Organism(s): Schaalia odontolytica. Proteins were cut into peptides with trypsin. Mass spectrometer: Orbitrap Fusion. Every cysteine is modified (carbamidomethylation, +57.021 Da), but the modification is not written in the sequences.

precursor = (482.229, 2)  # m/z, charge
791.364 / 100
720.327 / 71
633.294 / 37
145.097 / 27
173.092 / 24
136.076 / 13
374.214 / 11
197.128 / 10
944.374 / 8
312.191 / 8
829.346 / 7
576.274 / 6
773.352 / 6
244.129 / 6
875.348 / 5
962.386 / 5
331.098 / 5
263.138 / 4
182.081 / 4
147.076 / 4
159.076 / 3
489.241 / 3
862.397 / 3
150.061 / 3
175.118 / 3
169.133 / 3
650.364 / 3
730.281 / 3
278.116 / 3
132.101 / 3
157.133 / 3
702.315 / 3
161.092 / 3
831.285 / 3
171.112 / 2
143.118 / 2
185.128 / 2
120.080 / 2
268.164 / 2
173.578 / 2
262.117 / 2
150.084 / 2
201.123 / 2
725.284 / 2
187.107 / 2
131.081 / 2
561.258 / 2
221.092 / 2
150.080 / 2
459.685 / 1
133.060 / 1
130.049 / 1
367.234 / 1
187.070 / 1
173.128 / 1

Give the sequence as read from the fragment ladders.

The precursor m/z of 482.229 at charge 2+ translates to a neutral mass of 962.443 Da.

From the C-terminus, the y series, with water plus one proton (19.018) as its origin:
y1 175.118: +156.100 = R
y3 374.214: +199.096 = tentatively A + Q, order unknown
y4 489.241: +115.027 = D
y5 576.274: +87.033 = S
y6 633.294: +57.020 = G
y7 720.327: +87.033 = S
y8 791.364: +71.037 = A
y9 862.397: +71.033 = A
End of the y ladder to MH+: 101.05 = T

b fragments, read from the N-terminus, starting with one proton (1.007):
b2 173.092: +172.085 = tentatively A + T, order unknown
b3 244.129: +71.037 = A

These steps get as far as TAASGSD{199.096}R, leaving the gaps open.

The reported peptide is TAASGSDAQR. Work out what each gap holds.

Gap 199.096 -> AQ (199.096)
Calculated mass 962.442 Da; observed 962.443 Da.

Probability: 99%
Fragment matches: [(131.081, "internal AS-CO"), (145.097, "a2"), (159.076, "internal AS"), (173.092, "b2"), (175.118, "y1"), (187.070, "internal DA"), (244.129, "b3"), (374.214, "y3"), (489.241, "y4"), (576.274, "y5"), (633.294, "y6"), (702.315, "y7-H2O"), (720.327, "y7"), (773.352, "y8-H2O"), (791.364, "y8"), (862.397, "y9")]